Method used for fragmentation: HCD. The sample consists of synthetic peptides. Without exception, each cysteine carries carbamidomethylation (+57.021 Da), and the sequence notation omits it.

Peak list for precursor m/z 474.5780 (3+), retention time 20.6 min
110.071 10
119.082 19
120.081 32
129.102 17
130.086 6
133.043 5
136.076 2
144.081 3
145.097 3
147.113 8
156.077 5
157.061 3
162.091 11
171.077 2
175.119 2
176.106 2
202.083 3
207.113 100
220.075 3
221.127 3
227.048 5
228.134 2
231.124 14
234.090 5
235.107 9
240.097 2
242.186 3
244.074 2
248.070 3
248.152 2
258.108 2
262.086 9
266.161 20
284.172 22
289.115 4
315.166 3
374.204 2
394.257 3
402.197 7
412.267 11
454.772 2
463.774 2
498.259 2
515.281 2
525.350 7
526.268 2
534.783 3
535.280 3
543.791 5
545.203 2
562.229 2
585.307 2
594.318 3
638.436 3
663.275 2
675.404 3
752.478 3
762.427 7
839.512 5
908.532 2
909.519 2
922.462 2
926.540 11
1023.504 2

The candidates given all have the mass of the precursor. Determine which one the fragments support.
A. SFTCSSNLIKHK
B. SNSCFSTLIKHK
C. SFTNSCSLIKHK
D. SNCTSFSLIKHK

Choose A, SFTCSSNLIKHK. Matches (b and y ions) = 12 for A, 7 for B, 8 for C and 6 for D.

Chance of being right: 99%
What each peak is: 147.11 y1 | 284.17 y2 | 412.27 y3 | 525.35 y4 | 638.44 y5 | 752.48 y6 | 839.51 y7 | 926.54 y8 | 463.77 y8++ | 543.79 y9++ | 594.32 y10++ | 235.11 b2 | 129.10 y1-H2O | 130.09 y1-NH3 | 266.16 y2-H2O | 394.26 y3-H2O | 908.53 y8-H2O | 909.52 y8-NH3 | 454.77 y8-H2O++ | 534.78 y9-H2O++ | 535.28 y9-NH3++ | 585.31 y10-H2O++ | 207.11 a2 | 202.08 int SN | 220.08 int CS-CO | 228.13 int NL | 234.09 int TC-CO | 242.19 int IK | 244.07 int TC-H2O | 248.07 int CS | 262.09 int TC | 289.12 int SSN | 315.17 int SNL | 402.20 int SSNL | 110.07 imm H | 120.08 imm F | 133.04 imm C(cam)